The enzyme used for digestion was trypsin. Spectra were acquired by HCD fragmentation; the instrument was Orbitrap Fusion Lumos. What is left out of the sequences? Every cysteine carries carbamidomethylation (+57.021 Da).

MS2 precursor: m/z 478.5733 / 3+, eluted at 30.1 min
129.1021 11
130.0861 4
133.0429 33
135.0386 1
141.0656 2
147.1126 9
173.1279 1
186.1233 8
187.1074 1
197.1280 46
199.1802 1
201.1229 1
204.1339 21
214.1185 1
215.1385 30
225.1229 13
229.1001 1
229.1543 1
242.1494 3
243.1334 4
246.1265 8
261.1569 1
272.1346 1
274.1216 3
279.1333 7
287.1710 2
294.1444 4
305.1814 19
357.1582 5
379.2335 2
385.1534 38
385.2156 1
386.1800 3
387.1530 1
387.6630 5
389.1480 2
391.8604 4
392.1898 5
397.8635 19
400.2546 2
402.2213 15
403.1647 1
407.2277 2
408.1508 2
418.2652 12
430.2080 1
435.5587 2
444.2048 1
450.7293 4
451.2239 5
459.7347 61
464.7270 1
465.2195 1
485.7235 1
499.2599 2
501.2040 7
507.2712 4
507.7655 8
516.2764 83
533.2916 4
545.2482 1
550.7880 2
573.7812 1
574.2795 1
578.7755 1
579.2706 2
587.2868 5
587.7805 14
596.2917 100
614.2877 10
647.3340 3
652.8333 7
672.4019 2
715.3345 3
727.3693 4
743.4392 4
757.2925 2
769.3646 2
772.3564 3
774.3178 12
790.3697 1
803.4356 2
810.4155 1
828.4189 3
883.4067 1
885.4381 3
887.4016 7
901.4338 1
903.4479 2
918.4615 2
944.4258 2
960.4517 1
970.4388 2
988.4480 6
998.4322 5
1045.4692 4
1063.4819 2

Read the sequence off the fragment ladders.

Taking the precursor at m/z 478.5733 with its charge of 3+, we get a neutral mass of 1432.698 Da.

y series from the C-terminal end, starting value H2O + H+ (19.018):
y1 147.1126: +128.0948 = K
y2 204.1339: +57.0213 = G
y3 305.1814: +101.0475 = T
y4 418.2652: +113.0838 = L/I
y5 533.2916: +115.0264 = a gap consistent with D
y6 647.3340: +114.0424 = N
y7 803.4356: +156.1016 = R
y8 918.4615: +115.0259 = D
How far from the last y ion to MH+? 515.24 = unidentified residues

b series, read from the N-terminus, starting from a proton (1.007):
b2 243.1334: +242.1261 = tentatively E + L/I, or K + N, order unknown
b3 403.1647: +160.0313 = C(+57.02)

Between the cleavages of b 403.1647 and y 918.4615, by the precursor mass: 113.09 = L/I

What the steps support is [gap 242.1261]CLDRN[gap 115.0264]LTGK; they leave the rest open. Each L may be isoleucine.

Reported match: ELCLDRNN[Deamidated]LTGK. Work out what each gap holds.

- EL: calculated 242.127, observed 242.1261
- N[Deamidated]: calculated 115.027, observed 115.0264
The peptide's calculated mass is 1432.698 Da.

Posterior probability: 95%
Assigned peaks: 129.1021 = y1-H2O; 130.0861 = y1-NH3; 133.0429 = immonium C(cam); 147.1126 = y1; 186.1233 = y2-H2O; 187.1074 = y2-NH3; 201.1229 = y4-NH3^2; 204.1339 = y2; 215.1385 = a2; 225.1229 = b2-H2O; 243.1334 = b2; 246.1265 = internal-LC-CO; 272.1346 = internal-DR; 274.1216 = internal-LC; 287.1710 = y3-H2O; 305.1814 = y3; 385.1534 = b3-H2O; 385.2156 = internal-LDR; 386.1800 = internal-DRN; 389.1480 = internal-CLD; 397.8635 = y10^3; 400.2546 = y4-H2O; 402.2213 = y7^2; 403.1647 = b3; 418.2652 = y4; 435.5587 = y11^3; 444.2048 = internal-NN[Deamidated]LT; 450.7293 = y8-H2O^2; 451.2239 = y8-NH3^2; 459.7347 = y8^2; 499.2599 = internal-LDRN; 501.2040 = internal-DRNN[Deamidated]; 507.2712 = y9-H2O^2; 507.7655 = y9-NH3^2; 516.2764 = y9^2; 533.2916 = y5; 545.2482 = internal-CLDR; 587.2868 = y10-H2O^2; 587.7805 = y10-NH3^2; 596.2917 = y10^2; 647.3340 = y6; 652.8333 = y11^2; 769.3646 = b6-H2O; 803.4356 = y7; 883.4067 = b7-H2O; 918.4615 = y8; 998.4322 = b8-H2O